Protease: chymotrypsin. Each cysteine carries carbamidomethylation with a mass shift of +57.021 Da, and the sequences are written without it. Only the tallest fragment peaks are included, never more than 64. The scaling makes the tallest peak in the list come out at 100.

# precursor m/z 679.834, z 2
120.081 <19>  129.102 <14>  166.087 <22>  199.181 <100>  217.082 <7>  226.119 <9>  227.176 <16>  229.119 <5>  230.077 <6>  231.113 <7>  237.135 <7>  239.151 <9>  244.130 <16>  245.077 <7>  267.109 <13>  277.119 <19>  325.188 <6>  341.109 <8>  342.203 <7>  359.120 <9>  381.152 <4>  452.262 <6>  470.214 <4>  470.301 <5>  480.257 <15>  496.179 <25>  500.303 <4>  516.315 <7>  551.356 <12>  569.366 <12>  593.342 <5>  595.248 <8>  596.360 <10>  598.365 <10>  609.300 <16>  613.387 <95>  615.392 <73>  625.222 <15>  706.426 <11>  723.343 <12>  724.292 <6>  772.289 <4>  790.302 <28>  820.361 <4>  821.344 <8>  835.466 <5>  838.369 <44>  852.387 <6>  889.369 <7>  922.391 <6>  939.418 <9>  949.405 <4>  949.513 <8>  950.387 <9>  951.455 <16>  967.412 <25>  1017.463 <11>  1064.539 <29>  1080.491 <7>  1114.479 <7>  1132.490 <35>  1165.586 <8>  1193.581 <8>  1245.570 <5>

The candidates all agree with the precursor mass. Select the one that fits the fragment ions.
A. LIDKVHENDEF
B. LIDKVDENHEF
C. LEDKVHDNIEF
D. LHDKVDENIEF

(A)
Looking at matched b and y ions, we get 15 for A, 12 for B, 5 for C and 6 for D.

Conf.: 99%
Ions assigned:
m/z 120.08: Imm-F
m/z 166.09: y1
m/z 199.18: a2
m/z 227.18: b2
m/z 277.12: y2-H2O
m/z 341.11: int(END-H2O)
m/z 342.20: b3
m/z 359.12: int(END)
m/z 381.15: int(HEN)
m/z 470.30: b4
m/z 480.26: int(DKVH)
m/z 496.18: int(HEND)
m/z 551.36: b5-H2O
m/z 569.37: b5
m/z 706.43: b6
m/z 772.29: y6-H2O
m/z 790.30: y6
m/z 835.47: b7
m/z 889.37: y7
m/z 949.51: b8
m/z 1017.46: y8
m/z 1064.54: b9
m/z 1114.48: y9-H2O
m/z 1132.49: y9
m/z 1165.59: a10
m/z 1193.58: b10
m/z 1245.57: y10